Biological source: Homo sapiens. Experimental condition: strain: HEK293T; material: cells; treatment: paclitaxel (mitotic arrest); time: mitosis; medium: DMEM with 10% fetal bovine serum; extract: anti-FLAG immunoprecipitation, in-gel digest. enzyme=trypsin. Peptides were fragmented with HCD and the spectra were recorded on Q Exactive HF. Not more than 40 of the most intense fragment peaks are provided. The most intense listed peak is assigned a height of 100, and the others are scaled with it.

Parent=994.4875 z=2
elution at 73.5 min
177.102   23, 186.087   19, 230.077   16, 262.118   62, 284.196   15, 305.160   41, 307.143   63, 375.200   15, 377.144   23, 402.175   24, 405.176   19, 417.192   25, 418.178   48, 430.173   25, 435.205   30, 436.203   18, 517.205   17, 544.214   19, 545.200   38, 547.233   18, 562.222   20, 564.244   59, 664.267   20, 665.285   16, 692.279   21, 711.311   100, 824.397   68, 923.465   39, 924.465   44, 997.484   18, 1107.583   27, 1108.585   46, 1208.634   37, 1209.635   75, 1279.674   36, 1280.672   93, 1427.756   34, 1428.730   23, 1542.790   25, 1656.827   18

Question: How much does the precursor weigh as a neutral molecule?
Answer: Mass (neutral) 1986.960 Da, computed as (m/z − 1.00728) × 2.

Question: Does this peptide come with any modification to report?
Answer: Yes, record carbamidomethylation on C17.

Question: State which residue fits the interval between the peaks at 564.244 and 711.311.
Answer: The separation is 147.067, consistent with phenylalanine (F) at residue mass 147.068.

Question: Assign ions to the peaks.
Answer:
mz,ion
307.143,y2
435.205,y3
564.244,y4
711.311,y5
824.397,y6
923.465,y7
1107.583,y9
1208.634,y10
1279.674,y11
186.087,b3
562.222,b6
417.192,y3-H2O
418.178,y3-NH3
430.173,b5-NH3
544.214,b6-H2O
545.200,b6-NH3
230.077,int ND
262.118,int FN
284.196,int LAV
377.144,int FND
405.176,int FEQ
924.465,y7+i

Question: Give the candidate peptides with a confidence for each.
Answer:
* AGGFNDFATLAVIFEQC(cam)K, confident, 99%

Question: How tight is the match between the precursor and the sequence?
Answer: The error is +4.8 ppm relative to the theoretical m/z of 994.4828.

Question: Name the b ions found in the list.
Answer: b3 and b6.